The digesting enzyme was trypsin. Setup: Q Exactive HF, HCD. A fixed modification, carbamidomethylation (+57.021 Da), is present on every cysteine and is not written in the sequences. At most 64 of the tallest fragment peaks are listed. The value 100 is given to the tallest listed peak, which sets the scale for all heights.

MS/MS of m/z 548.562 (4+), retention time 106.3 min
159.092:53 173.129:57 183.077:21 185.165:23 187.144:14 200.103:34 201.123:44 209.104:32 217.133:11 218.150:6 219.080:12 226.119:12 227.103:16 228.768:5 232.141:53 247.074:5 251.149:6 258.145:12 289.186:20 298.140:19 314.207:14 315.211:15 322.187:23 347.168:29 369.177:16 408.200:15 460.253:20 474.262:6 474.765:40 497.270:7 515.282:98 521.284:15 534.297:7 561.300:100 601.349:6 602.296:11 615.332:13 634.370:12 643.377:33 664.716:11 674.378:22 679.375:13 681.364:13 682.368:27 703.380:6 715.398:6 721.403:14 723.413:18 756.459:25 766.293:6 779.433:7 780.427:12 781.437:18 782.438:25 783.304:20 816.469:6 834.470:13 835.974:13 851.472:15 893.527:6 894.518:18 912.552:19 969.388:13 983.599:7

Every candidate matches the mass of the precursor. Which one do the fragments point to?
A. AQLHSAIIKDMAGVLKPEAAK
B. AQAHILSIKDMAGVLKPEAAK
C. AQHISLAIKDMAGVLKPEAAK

B, sequence AQAHILSIKDMAGVLKPEAAK. b and y ions with a match: 16 for A, 21 for B and 16 for C.

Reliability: 99%
What each peak is:
m/z 218.15: y2
m/z 289.19: y3
m/z 515.28: y5
m/z 258.15: y5(2+)
m/z 643.38: y6
m/z 322.19: y6(2+)
m/z 756.46: y7
m/z 912.55: y9
m/z 983.60: y10
m/z 615.33: y12(2+)
m/z 679.38: y13(2+)
m/z 779.43: y15(2+)
m/z 835.97: y16(2+)
m/z 664.72: y19(3+)
m/z 200.10: b2
m/z 408.20: b4
m/z 521.28: b5
m/z 634.37: b6
m/z 721.40: b7
m/z 834.47: b8
m/z 682.37: b20(3+)
m/z 201.12: y2-NH3
m/z 497.27: y5-H2O
m/z 183.08: b2-NH3
m/z 703.38: b7-H2O
m/z 816.47: b8-H2O
m/z 298.14: PEA internal
m/z 314.21: ILS internal
m/z 369.18: PEAA internal